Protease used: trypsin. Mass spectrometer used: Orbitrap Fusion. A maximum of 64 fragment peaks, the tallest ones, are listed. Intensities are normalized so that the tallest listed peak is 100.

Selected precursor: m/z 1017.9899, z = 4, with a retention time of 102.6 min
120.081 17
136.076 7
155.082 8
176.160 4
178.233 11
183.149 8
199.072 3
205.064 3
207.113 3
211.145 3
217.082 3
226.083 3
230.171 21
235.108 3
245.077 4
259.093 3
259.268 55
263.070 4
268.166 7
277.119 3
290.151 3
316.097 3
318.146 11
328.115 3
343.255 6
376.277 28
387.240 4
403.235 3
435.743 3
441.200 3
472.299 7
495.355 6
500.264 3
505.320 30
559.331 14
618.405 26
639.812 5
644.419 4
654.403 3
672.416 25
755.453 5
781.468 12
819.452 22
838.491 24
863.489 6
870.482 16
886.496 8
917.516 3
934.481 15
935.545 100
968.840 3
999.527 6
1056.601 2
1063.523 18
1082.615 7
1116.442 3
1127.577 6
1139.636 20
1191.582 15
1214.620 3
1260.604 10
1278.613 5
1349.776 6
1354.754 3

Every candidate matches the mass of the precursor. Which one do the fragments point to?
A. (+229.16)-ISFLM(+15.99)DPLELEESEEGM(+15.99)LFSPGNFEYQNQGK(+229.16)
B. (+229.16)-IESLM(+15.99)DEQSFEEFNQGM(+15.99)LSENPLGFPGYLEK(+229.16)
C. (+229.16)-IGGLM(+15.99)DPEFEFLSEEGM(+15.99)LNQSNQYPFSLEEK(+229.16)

B fits best.

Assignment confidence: 0.99
Interpreted peaks:
mz,ion
376.277,y1
505.320,y2
618.405,y3
781.468,y4
838.491,y5
935.545,y6
1082.615,y7
1139.636,y8
1349.776,y10
343.255,b1
472.299,b2
559.331,b3
672.416,b4
819.452,b5
934.481,b6
1063.523,b7
1191.582,b8
1278.613,b9
654.403,b4-H2O
755.453,b5-CH4SO
870.482,b6-CH4SO
999.527,b7-CH4SO
1127.577,b8-CH4SO
1214.620,b9-CH4SO
1260.604,b9-H2O
644.419,a4
155.082,internal-PG
183.149,internal-PL-CO
199.072,internal-ES-H2O
205.064,internal-GM(+15.99)
207.113,internal-SF-CO
211.145,internal-PL
217.082,internal-ES
235.108,internal-SF
245.077,internal-DE
259.093,internal-EE
263.070,internal-M(+15.99)D
268.166,internal-PLG
277.119,internal-FE
318.146,internal-PGY
120.081,Imm-F
136.076,Imm-Y
230.171,cleaved tag